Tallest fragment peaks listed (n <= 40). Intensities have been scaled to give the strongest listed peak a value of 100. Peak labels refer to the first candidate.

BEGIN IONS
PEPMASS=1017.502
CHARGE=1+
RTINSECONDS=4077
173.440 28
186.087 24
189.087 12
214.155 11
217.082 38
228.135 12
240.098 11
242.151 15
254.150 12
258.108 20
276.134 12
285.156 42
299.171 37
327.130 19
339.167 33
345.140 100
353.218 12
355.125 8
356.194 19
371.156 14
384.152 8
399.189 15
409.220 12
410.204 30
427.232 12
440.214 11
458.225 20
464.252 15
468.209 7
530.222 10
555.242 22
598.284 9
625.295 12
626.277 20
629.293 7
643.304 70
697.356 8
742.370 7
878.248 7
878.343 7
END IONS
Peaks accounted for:
y2 276.13
b2 217.08
b3 345.14
b4 458.23
b6 643.30
b7 742.37
b4-H2O 440.21
b5-NH3 555.24
b6-H2O 625.30
b6-NH3 626.28
a2 189.09
NA internal 186.09
QI-CO internal 214.16
IN internal 228.14
EQ-H2O internal 240.10
QI internal 242.15
EQ internal 258.11
NAV internal 285.16
INA internal 299.17
QIN internal 356.19
QINA internal 427.23
Rank 1: SEQINAVAW - 0.99
Mods: none | Theoretical neutral mass: 1016.4927 Da | Cleavages seen: 5 of 8 | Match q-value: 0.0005 | Protein: Superkiller complex protein 3 (SKIC3, Q6PGP7)

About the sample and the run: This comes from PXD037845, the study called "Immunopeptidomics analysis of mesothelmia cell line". Origin (species): Homo sapiens. Undigested sample; no protease applied. Instrument used: Orbitrap Fusion.